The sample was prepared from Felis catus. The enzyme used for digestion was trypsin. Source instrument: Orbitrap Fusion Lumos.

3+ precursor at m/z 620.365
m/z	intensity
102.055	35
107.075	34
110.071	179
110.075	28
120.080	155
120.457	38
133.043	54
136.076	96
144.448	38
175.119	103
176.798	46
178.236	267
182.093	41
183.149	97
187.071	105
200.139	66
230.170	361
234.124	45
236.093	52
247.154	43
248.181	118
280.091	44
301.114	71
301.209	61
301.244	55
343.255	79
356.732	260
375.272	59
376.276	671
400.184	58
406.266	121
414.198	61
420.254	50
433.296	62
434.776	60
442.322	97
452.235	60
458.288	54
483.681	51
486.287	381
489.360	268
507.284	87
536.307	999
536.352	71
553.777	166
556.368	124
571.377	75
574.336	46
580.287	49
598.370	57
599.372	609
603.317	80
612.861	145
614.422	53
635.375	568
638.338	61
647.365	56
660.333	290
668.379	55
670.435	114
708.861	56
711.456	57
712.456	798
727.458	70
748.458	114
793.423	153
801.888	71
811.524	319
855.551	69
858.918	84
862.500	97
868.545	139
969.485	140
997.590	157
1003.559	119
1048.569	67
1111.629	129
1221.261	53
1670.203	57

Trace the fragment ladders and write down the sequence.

Precursor: m/z 620.365; charge: 3+; neutral mass: 1858.073 Da.

For the y series, read from the C-terminus and start from water plus a proton (19.018):
y1 376.276: +357.258 = K(+229.16)
y2 536.307: +160.031 = C(+57.02)
y3 635.375: +99.068 = V
y4 748.458: +113.083 = L/I
y5 862.500: +114.042 = N
y 1048.569: +186.069 = maybe W, or A + D, or E + G; order not shown
Taking the last y ion from MH+ leaves 810.51 = an unread stretch

b ladder as read from the N-terminus, with a proton (1.007) as the base:
b1 301.209: +300.202 = A with the terminal +229.16
b3 486.287: +185.078 = maybe A + N, or G + Q; order not shown
b4 599.372: +113.085 = L/I
b5 712.456: +113.084 = L/I
b6 811.524: +99.068 = V
b7 868.545: +57.021 = G
b8 997.590: +129.045 = E
b9 1111.629: +114.039 = N

Partial sequence: (+229.16)-A{185.078}LLVGENLVC(+57.02)K(+229.16). Any L could be I.

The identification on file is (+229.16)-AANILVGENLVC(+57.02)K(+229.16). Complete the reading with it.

185.078 = AN (calculated 185.080)
The peptide's calculated mass is 1858.075 Da.

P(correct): 99%
Marked peaks: y1 = 376.276; y2 = 536.307; y3 = 635.375; y4 = 748.458; y5 = 862.500; y7 = 1048.569; b1 = 301.209; b3 = 486.287; b4 = 599.372; b5 = 712.456; b6 = 811.524; b7 = 868.545; b8 = 997.590; b9 = 1111.629; a3 = 458.288; a4 = 571.377; internal GE = 187.071; internal GEN = 301.114; internal VGEN = 400.184; internal GENL = 414.198; imm. E = 102.055; imm. C(cam) = 133.043; intact tag = 230.170